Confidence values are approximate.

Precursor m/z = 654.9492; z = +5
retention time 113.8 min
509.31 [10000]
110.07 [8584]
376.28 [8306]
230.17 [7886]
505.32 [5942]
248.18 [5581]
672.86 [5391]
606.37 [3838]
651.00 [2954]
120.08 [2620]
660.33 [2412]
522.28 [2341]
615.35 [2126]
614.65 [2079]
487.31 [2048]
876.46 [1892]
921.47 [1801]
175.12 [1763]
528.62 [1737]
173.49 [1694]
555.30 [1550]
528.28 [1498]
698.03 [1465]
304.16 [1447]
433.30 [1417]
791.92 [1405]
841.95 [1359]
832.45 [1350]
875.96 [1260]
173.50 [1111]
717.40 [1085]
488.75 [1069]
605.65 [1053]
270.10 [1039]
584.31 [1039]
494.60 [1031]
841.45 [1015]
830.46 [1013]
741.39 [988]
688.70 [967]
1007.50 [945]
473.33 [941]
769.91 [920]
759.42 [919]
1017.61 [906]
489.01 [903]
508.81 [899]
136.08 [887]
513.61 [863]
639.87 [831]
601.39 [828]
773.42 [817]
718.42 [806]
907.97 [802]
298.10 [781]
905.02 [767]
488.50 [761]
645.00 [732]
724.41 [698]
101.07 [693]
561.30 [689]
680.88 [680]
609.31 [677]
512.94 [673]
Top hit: [+229.1629]-AIMK[+229.1629]DPDDHTVC[+57.0215]HLLFANQTEK[+229.1629] - 0.99
Monoisotopic mass: 3269.7145 Da | Error: -1.5 ppm | Share of listed intensity explained: 65% | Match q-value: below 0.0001 | Order taken from the database: A1-D5, P6-D7, L15-Q19
Peak identities:
509.31 [10000] b5++
110.07 [8584] H immonium
376.28 [8306] y1
230.17 [7886] tag ion
505.32 [5942] y2
248.18 [5581] n/a
672.86 [5391] b8++
606.37 [3838] y3
651.00 [2954] n/a
120.08 [2620] F immonium
660.33 [2412] b13+++
522.28 [2341] n/a
615.35 [2126] b7++
614.65 [2079] b12+++
487.31 [2048] y2-H2O
876.46 [1892] n/a
921.47 [1801] b12++
175.12 [1763] n/a
528.62 [1737] b10+++ iso1
173.49 [1694] n/a
555.30 [1550] n/a
528.28 [1498] b10+++
698.03 [1465] b14+++
304.16 [1447] n/a
433.30 [1417] n/a
791.92 [1405] b10++
841.95 [1359] b11++ iso1
832.45 [1350] b11-H2O++
875.96 [1260] n/a
173.50 [1111] n/a
717.40 [1085] y4-NH3
488.75 [1069] n/a
605.65 [1053] n/a
270.10 [1039] int C[+57.0215]H-CO
584.31 [1039] n/a
494.60 [1031] b9+++
841.45 [1015] b11++
830.46 [1013] y5-H2O
741.39 [988] b9++
688.70 [967] n/a
1007.50 [945] n/a
473.33 [941] n/a
769.91 [920] n/a
759.42 [919] n/a
1017.61 [906] b5
489.01 [903] n/a
508.81 [899] n/a
136.08 [887] n/a
513.61 [863] n/a
639.87 [831] n/a
601.39 [828] n/a
773.42 [817] n/a
718.42 [806] n/a
907.97 [802] n/a
298.10 [781] int C[+57.0215]H
905.02 [767] n/a
488.50 [761] n/a
645.00 [732] n/a
724.41 [698] n/a
101.07 [693] Q immonium
561.30 [689] b11+++
680.88 [680] n/a
609.31 [677] n/a
512.94 [673] n/a

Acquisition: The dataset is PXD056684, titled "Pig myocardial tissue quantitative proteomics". Origin (species): Sus scrofa domesticus. The sample: strain: Large White; material: myocardial tissue. Proteolytic enzyme: trypsin. Fragment spectra were generated by HCD and measured on Orbitrap Fusion.